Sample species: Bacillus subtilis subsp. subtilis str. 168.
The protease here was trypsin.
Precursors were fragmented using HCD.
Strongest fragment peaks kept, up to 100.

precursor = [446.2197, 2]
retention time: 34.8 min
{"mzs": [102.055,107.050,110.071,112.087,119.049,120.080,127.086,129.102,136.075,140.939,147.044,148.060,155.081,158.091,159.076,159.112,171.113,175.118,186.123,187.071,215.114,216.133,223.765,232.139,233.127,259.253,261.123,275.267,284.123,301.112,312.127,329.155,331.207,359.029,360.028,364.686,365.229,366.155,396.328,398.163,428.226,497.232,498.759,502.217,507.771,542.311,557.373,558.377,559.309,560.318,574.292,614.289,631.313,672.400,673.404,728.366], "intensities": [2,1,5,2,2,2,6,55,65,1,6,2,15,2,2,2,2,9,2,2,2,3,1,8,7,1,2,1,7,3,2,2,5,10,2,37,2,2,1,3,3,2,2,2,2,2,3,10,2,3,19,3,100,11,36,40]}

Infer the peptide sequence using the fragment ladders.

The precursor has m/z 446.2197 and charge 2+, which gives a neutral mass of 890.425 Da.

With water plus a proton (19.018) as the starting point, the y ladder from the C-terminus reads:
y1 175.118: +156.100 = R
y2 232.139: +57.021 = G
y3 331.207: +99.068 = V
y5 574.292: +243.085 = a gap that fits D + Q, or E + N, or G + W (order open)
y6 631.313: +57.021 = G
y7 728.366: +97.053 = P
From the last y ion to the whole peptide (MH+): 163.07 = Y

What the steps support is YPG(243.085 Da)VGR; they leave the rest open.

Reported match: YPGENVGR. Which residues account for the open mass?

243.085 Da is EN, whose residues add up to 243.086.
The whole peptide comes to 890.425 Da, against 890.425 measured.

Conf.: high
Fragment assignments:
ion	m/z
y6	631.313
immonium Y	136.075
y7	728.366
y7^2	364.686
y5	574.292
internal PG	155.081
y1	175.118
y2	232.139
a2	233.127
internal PGE	284.123
internal PG-CO	127.086
y3	331.207
y6-NH3	614.289
internal GEN	301.112
y4-NH3	428.226
internal PGEN	398.163
immonium E	102.055
internal GE	187.071
immonium R-NH3	112.087
y1-NH3	158.091
y2-NH3	215.114
b2	261.123
internal GE-CO	159.076
internal PGENV	497.232